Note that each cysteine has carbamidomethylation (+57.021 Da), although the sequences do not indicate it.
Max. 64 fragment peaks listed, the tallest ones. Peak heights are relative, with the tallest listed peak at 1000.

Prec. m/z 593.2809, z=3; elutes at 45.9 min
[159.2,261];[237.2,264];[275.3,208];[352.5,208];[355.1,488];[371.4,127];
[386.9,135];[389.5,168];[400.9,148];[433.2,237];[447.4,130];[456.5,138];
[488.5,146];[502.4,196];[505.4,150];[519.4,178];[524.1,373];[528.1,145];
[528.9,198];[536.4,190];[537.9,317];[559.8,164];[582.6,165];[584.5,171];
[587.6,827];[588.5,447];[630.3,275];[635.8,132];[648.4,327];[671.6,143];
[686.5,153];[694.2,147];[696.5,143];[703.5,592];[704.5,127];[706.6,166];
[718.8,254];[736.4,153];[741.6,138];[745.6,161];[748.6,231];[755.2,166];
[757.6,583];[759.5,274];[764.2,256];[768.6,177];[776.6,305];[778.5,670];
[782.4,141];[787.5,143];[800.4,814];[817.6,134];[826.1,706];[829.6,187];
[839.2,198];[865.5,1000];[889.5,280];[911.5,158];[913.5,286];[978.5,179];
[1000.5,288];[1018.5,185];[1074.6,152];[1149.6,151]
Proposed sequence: TYKDYEISWSDDKK
Est. probability: 99%
Modifications: none; Chemical formula: C80H116N18O28; Precursor mass error: +0.1 ppm; Bond coverage: 7 of 13; Taxon: Pogona vitticeps; Order not shown by the fragments: K3-D4, Y5-E6, W9-D12
Fragment annotation:
immonium W 159.2
a2 237.2
y2 275.3
b6++ 400.9
y7++ 433.2
y4 or y12+++ 505.4
p-H2O+++ 587.6
y10++ 635.8
y12++ 757.6
y6 778.5
b6-H2O 782.4
b6 800.4
y13++ 839.2
y7 865.5
b7 913.5
y8 978.5
b8 1000.5

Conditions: Sample: Pogona vitticeps. The enzyme used for digestion was trypsin. These spectra were measured on Orbitrap Fusion Lumos. Low-resolution MS/MS; allow 0.5 m/z on fragment masses.